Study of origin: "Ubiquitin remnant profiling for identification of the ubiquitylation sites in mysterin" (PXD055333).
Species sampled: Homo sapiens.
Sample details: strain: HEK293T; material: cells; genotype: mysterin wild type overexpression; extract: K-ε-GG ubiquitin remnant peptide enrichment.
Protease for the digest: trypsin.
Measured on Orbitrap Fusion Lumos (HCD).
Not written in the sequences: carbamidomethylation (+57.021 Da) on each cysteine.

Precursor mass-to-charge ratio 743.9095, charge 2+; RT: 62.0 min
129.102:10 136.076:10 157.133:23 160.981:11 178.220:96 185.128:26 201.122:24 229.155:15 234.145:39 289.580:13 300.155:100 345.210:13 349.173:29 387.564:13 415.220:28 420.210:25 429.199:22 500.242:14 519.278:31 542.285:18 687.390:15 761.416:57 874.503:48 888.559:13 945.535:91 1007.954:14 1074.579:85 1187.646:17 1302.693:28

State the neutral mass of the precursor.
That works out to 1485.804 Da: (m/z − 1.00728) × 2.

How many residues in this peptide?
It has 13 residues.

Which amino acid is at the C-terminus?
Lysine (K)

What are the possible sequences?
LADLEALK[GG]VADSK
P(correct): 0.99
Other contenders: nothing close

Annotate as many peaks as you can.
y1-18 at 129.102, a2 at 157.133, b2 at 185.128, y2 at 234.145, b3 at 300.155, y3 at 349.173, y4 at 420.210, internal ADLE at 429.199, y5 at 519.278, b5 at 542.285, y6 at 761.416, y7 at 874.503, y8 at 945.535, y9 at 1074.579, y11 at 1302.693

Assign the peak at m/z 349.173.
m/z 349.173 = y3; the last 3 residues (DSK), charge 1+.

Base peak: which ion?
The ion observed at m/z 300.155 is b3. It represents the first 3 residues (LAD), charge 1+.

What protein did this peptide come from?
Ribonuclease H2 subunit A (RNASEH2A, O75792), residues 57 to 69.

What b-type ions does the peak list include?
b2, b3 and b5.